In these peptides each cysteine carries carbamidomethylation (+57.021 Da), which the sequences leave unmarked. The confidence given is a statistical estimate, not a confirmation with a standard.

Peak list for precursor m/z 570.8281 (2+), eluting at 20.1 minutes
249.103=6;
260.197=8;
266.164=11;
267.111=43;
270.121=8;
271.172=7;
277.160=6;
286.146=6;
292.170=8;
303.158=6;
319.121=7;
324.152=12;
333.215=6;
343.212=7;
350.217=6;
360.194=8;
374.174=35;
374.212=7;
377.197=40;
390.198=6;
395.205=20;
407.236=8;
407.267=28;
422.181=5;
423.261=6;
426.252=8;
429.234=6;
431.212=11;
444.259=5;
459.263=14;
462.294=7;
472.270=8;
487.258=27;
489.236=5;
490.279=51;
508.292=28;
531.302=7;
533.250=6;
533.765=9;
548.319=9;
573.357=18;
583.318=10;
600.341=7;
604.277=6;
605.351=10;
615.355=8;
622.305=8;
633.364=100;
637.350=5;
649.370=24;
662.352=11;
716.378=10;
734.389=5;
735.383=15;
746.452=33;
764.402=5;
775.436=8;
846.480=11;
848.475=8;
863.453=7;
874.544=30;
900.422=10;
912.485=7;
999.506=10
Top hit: EHKLPEFIK, probability 99%
Mods: none
Calculated monoisotopic mass: 1139.6339 Da
Precursor error: +6.8 ppm
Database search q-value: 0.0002
Protein: glutathione transferase (LOC123447282, F2E168)
Residues: 41-49
Protein's organism: Hordeum vulgare
Explained peaks: 260.197 y(2); 407.267 y(3); 633.364 y(5); 746.452 y(6); 874.544 y(7); 267.111 b(2); 395.205 b(3); 508.292 b(4); 605.351 b(5); 734.389 b(6); 615.355 y(5)-H2O; 249.103 b(2)-H2O; 377.197 b(3)-H2O; 490.279 b(4)-H2O; 716.378 b(6)-H2O; 863.453 b(7)-H2O; 266.164 int HK; 374.174 int PEF; 487.258 int LPEF

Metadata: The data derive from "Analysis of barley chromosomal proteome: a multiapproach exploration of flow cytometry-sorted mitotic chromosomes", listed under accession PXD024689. Species of origin: Hordeum vulgare. Sample details: strain: Morex. Protein digestion was performed with trypsin. Which instrument? maXis.